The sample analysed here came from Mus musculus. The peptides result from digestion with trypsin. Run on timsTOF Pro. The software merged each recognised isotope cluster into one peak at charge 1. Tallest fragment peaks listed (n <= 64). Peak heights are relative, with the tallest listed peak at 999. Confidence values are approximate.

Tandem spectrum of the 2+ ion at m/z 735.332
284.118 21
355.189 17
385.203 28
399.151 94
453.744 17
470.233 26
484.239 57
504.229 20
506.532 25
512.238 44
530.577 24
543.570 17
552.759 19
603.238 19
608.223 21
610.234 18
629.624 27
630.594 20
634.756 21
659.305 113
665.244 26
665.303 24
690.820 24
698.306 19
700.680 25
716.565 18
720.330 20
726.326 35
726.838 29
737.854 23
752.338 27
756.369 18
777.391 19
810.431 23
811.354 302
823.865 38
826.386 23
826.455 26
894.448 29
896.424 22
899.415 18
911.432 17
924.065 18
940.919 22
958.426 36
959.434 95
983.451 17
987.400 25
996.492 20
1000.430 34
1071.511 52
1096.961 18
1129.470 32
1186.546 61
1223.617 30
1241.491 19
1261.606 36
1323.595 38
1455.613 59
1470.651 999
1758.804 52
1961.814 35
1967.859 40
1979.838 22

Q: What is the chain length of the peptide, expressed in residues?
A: Residues: 13.

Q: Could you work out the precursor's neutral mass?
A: From (m/z − 1.00728) × 2 we get 1468.649 Da.

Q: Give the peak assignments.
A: 470.233 y4; 811.354 y7; 958.426 y8; 1071.511 y9; 1186.546 y10; 399.151 b4; 512.238 b5; 659.305 b6; 756.369 b7; 1000.430 b9; 1129.470 b10; 484.239 a5; 726.326 prec-H2O²⁺

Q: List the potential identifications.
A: PGEDLFPEDEHGK
Certainty: very strong

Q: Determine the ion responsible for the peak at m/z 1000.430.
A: It is b9 at m/z 1000.430: the first 9 residues (PGEDLFPED), charge 1+.

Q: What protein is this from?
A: Aldo-keto reductase family 1, member C19 (Akr1c19, G3X9Y6), residues 124 to 136.